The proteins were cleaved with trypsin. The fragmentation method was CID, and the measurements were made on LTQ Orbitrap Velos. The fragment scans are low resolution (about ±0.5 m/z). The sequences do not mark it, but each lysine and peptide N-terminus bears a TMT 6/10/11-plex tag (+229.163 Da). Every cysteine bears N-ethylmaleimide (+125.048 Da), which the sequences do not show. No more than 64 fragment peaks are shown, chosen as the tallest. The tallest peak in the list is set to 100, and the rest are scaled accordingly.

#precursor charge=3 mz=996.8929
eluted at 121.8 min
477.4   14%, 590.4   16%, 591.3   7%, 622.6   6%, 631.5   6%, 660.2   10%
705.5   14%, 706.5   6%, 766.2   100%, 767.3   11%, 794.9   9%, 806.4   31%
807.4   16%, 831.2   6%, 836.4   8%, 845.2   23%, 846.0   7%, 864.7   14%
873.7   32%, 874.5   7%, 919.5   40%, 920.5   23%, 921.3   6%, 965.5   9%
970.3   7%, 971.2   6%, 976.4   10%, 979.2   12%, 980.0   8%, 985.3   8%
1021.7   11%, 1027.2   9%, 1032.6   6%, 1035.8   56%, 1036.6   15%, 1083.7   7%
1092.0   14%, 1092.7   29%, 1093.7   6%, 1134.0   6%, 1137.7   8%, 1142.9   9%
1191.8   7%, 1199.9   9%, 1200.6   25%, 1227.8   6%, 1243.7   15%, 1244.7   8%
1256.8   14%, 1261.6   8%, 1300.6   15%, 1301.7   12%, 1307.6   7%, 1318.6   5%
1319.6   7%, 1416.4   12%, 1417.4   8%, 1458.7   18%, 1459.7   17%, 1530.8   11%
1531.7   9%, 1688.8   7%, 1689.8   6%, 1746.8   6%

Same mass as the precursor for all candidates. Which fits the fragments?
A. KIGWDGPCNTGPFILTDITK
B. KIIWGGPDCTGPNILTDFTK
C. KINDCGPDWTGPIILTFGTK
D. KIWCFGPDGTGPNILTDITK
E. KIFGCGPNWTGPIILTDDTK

KIWCFGPDGTGPNILTDITK, listed as D.

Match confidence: secure
Peak labels: b8++ 766.2; b14++ 1035.8; y6 919.5; b11++ 873.7; y5 806.4; b10++ 845.2; y6 13C 920.5; y12 1458.7; y12 13C 1459.7; y5 13C 807.4; y3 590.4; y9 1243.7; y10 or b6-H2O 1300.6; y2 477.4; y4 705.5; b15++ 1092.0; b18++ 1256.8; y15++ or b11-H2O++ 864.7; b13++ 979.2; b8 1530.8; b6++ 660.2; b8 13C 1531.7; b17++ 1199.9; b16++ 1142.9; y9 13C 1244.7; b5 1261.6; y3 13C 591.3; b10 1688.8; b10 13C 1689.8; y7 1032.6; b5++ 631.5; y4 13C 706.5; b6 1318.6